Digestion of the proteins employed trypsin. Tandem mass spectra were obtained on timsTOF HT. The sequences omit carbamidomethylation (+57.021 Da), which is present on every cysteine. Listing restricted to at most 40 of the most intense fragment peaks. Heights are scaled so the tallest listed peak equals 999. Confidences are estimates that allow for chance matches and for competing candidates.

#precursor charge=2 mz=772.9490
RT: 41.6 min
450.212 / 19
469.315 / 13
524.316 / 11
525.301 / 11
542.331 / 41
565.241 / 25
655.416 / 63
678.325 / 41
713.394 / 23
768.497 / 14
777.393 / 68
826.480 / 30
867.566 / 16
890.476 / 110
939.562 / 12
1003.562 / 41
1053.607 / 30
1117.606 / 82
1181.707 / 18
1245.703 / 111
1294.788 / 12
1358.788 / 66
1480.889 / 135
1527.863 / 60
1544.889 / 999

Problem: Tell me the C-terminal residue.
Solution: Arginine, written R.

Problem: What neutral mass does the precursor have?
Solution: The calculation (m/z − 1.00728) × 2 returns 1543.883 Da.

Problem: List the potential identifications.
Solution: SVIKNIIVLDM(+15.99)AGR - firm

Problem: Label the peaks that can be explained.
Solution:
- y4, 450.212
- int. IKNI, 469.315
- b5-H2O, 524.316
- b5-NH3, 525.301
- b5, 542.331
- y5, 565.241
- b6, 655.416
- y6, 678.325
- y7-CH4SO, 713.394
- b7, 768.497
- y7, 777.393
- y8-CH4SO, 826.480
- b8, 867.566
- y8, 890.476
- y9-CH4SO, 939.562
- y9, 1003.562
- y10-CH4SO, 1053.607
- y10, 1117.606
- y11-CH4SO, 1181.707
- y11, 1245.703
- y12-CH4SO, 1294.788
- y12, 1358.788
- precursor, 1544.889